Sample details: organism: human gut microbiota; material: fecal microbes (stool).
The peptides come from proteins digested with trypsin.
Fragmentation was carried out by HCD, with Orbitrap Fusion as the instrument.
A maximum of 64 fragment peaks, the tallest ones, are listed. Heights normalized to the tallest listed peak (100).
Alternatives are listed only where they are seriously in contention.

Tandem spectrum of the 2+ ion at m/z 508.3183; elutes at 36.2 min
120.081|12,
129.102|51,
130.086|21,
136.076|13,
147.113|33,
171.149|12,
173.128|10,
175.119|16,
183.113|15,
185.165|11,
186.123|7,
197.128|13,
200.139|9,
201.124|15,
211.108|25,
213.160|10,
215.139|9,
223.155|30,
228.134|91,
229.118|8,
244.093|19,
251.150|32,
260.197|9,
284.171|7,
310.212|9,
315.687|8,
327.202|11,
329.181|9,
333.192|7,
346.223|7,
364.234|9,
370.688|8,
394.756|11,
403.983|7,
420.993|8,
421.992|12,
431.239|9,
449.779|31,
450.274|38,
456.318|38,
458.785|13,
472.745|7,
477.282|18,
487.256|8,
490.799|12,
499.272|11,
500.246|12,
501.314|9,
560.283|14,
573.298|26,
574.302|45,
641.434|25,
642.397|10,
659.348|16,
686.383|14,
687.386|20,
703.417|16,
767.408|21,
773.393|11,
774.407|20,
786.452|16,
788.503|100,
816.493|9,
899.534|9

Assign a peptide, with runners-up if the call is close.
VQFGKPVIK - 99%

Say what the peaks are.
147.113 [y1]; 260.197 [y2]; 456.318 [y4]; 641.434 [y6]; 788.503 [y7]; 394.756 [y7^2]; 458.785 [y8^2]; 228.134 [b2]; 129.102 [y1-H2O]; 130.086 [y1-NH3]; 899.534 [y8-NH3]; 450.274 [y8-NH3^2]; 211.108 [b2-NH3]; 200.139 [a2]; 310.212 [int(PVI)]; 333.192 [int(FGK)]; 120.081 [imm. F]

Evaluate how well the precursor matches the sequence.
From the calculated m/z, 508.3186, an error of -0.5 ppm follows.